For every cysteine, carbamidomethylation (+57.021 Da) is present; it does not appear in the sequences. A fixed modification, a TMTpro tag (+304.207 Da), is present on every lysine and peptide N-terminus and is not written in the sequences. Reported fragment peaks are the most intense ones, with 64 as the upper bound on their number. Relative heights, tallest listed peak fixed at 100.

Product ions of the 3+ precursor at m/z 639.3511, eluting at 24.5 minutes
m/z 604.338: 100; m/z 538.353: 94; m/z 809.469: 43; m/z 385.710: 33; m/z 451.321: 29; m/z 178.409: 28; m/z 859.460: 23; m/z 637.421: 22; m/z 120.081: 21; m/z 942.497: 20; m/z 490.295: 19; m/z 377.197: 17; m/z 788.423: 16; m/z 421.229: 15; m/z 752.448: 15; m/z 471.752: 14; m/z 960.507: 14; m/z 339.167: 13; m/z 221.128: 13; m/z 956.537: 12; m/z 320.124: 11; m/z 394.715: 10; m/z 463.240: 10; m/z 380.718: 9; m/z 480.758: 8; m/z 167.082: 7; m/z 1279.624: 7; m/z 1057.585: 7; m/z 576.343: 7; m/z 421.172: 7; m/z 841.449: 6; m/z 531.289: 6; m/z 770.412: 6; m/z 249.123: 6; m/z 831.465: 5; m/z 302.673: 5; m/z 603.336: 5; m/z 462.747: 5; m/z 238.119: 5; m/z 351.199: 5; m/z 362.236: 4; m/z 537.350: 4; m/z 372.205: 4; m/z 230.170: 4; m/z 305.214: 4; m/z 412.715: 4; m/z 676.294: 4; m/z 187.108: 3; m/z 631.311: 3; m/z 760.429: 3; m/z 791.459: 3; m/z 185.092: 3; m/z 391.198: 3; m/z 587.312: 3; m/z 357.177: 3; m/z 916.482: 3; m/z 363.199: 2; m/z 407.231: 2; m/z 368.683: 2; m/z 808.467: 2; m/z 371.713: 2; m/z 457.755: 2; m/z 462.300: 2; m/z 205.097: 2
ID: GQNPSATFGDVSK (prob. 99%)
Modified residues: only the fixed ones; Calculated mass: 1915.0296 Da; Intensity explained: 70%; Bonds covered: 11 of 12; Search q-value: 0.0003; Source protein: TOX high mobility group box family member 2 (TOX2, Q96NM4); Residues: 275-287; Species: Homo sapiens; Neutral mass: 1915.031 Da
Fragment assignments: 451.32 [y1]; 538.35 [y2]; 637.42 [y3]; 752.45 [y4]; 809.47 [y5]; 956.54 [y6]; 1057.59 [y7]; 362.24 [b1]; 490.30 [b2]; 604.34 [b3]; 788.42 [b5]; 859.46 [b6]; 960.51 [b7]; 1279.62 [b10]; 791.46 [y5-H2O]; 587.31 [b3-NH3]; 770.41 [b5-H2O]; 841.45 [b6-H2O]; 942.50 [b7-H2O]; 462.30 [a2]; 576.34 [a3]; 760.43 [a5]; 831.47 [a6]; 167.08 [internal PS-H2O]; 185.09 [internal PS]; 187.11 [internal VS]; 205.10 [internal FG]; 221.13 [internal TF-CO]; 249.12 [internal TF]; 320.12 [internal FGD]; 357.18 [internal PSAT]; 421.17 [internal TFGD]; 120.08 [immonium F]; 305.21 [tag ion]

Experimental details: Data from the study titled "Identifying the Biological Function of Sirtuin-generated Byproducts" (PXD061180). Sample from Homo sapiens. Conditions of this sample: strain: HCT116; material: cell lysate; extract: soluble fraction after 48-58 °C heat gradient; multiplexed treatments: water control, O-acetyl-ADP-ribose, ADP-ribose, nicotinamide, NAD, AMP (1 mM each). The proteins were cleaved with trypsin. Acquisition details: instrument Orbitrap Fusion Lumos, fragmentation HCD.